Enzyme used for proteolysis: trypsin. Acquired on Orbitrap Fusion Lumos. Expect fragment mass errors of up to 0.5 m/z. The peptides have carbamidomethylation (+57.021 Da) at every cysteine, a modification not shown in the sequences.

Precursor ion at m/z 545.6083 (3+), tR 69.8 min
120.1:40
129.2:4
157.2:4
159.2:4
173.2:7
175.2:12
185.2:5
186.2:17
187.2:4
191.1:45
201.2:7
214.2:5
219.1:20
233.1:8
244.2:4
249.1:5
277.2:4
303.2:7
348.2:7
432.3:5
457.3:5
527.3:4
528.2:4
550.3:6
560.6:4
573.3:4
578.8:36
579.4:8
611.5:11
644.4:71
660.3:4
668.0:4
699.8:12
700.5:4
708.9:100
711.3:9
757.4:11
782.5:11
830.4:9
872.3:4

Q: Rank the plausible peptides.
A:
1. AFEMGWRPDITGVR (confidence 99%)

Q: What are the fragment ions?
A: 708.9 [y12^2], 644.4 [y11^2], 191.1 [a2], 120.1 [imm. F], 578.8 [y10^2], 219.1 [b2], 699.8 [y12-H2O^2], 175.2 [y1], 782.5 [y13^2], 757.4 [y7], 348.2 [b3], 201.2 [b2-H2O], 550.3 [y9^2], 457.3 [y8^2], 432.3 [y4], 157.2 [y1-H2O], 527.3 [y5-H2O], 159.2 [imm. W], 660.3 [y6]